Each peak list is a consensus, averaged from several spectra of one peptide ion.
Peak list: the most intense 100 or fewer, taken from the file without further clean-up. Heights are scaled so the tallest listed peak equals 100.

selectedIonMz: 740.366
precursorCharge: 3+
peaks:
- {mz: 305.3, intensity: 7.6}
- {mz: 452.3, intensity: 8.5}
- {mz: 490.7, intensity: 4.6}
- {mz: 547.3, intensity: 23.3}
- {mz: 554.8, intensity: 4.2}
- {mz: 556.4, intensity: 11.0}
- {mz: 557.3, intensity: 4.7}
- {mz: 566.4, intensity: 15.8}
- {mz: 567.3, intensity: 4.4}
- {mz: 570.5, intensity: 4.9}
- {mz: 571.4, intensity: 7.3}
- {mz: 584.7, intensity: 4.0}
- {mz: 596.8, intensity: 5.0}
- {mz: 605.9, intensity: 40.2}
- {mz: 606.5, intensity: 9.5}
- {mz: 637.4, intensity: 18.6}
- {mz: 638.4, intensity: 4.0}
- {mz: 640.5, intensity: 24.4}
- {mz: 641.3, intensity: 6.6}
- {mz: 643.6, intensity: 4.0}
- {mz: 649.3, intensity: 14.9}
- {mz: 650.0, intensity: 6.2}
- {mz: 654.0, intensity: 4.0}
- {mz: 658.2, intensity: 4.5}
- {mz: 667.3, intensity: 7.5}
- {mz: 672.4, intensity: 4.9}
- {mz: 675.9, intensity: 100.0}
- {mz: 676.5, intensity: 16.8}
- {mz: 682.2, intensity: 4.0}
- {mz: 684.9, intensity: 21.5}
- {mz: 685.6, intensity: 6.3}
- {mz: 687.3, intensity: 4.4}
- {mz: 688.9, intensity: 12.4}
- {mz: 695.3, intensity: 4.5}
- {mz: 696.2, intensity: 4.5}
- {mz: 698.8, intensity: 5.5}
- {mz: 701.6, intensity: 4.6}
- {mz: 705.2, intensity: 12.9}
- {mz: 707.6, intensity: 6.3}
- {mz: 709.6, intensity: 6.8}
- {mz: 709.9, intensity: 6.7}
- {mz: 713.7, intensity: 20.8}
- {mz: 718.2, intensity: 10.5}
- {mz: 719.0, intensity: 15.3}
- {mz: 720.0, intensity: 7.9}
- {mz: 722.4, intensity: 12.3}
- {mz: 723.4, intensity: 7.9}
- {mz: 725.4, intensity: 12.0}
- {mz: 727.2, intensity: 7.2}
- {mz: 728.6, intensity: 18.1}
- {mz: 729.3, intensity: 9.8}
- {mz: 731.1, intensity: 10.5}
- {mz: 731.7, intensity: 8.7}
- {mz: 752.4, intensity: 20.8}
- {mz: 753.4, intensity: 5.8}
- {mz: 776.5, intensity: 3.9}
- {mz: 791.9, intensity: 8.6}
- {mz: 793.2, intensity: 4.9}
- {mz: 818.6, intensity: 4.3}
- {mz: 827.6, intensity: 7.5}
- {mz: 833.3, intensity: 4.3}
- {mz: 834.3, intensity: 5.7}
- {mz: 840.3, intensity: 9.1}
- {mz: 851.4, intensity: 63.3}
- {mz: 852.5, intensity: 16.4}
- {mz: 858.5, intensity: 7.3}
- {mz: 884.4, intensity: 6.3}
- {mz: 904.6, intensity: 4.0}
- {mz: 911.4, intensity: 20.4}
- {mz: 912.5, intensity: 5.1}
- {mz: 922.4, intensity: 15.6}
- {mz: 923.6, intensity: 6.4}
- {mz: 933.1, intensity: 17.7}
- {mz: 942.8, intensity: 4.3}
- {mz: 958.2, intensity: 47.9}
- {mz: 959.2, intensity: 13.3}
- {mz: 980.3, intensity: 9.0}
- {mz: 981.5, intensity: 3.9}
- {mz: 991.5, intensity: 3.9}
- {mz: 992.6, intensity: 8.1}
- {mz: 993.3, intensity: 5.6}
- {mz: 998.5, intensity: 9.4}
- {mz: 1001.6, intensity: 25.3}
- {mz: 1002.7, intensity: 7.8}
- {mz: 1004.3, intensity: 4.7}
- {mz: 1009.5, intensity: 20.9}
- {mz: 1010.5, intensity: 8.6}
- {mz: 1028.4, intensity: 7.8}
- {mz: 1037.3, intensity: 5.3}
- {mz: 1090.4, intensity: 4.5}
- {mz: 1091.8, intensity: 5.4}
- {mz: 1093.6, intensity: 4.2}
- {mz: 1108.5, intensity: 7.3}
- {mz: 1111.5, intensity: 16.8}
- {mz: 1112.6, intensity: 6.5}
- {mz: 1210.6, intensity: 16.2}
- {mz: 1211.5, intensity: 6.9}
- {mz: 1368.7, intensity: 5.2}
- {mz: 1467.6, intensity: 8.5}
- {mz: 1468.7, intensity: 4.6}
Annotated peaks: 305.3 y3 +SAK, 452.3 y4 +F, 566.4 y5 +N, 637.4 y6 +A, 752.4 y7 +D, 851.4 y8 +V, 922.4 y9 +A, 1009.5 y10 +S, 1108.5 y11 +V, 554.8 y11²⁺, 727.2 b6, 840.3 b7 +L, 911.4 b8 +A, 998.5 b9 +S, 1111.5 b10 +I, 556.4 b10²⁺, 1210.6 b11 +V, 605.9 b11²⁺, 649.3 b12²⁺ +S, 1368.7 b13 +A, 684.9 b13²⁺, 1467.6 b14 +V, 791.9 b15²⁺ +D, 827.6 b16²⁺ +A, 884.4 b17²⁺ +N, 958.2 b18²⁺ +F, 1001.6 b19²⁺ +S, 991.5 y10-H2O, 547.3 b10-H2O²⁺, 640.5 b12-H2O²⁺, 675.9 b13-H2O²⁺, 725.4 b14-H2O²⁺, 992.6 b19-H2O²⁺, 567.3 y5 13C, 638.4 y6 13C, 753.4 y7 13C, 852.5 y8 13C, 912.5 b8 13C, 923.6 y9 13C, 1010.5 y10 13C, 1112.6 b10 13C, 1211.5 b11 13C, 1468.7 b14 13C
Rank 1: E(-18.01)EDKNELASIVSAVDANFSAK 99%
Modified residues: cyclisation to pyroglutamate on E1
Elemental formula: C95H151N25O36
Share of listed intensity explained: 62%
Residues whose order the peaks leave open: E1-E6, A20-K21

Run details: Organism of origin: Schizosaccharomyces pombe. Fragmentation technique: CID. Fragment m/z values are accurate only to about 0.5.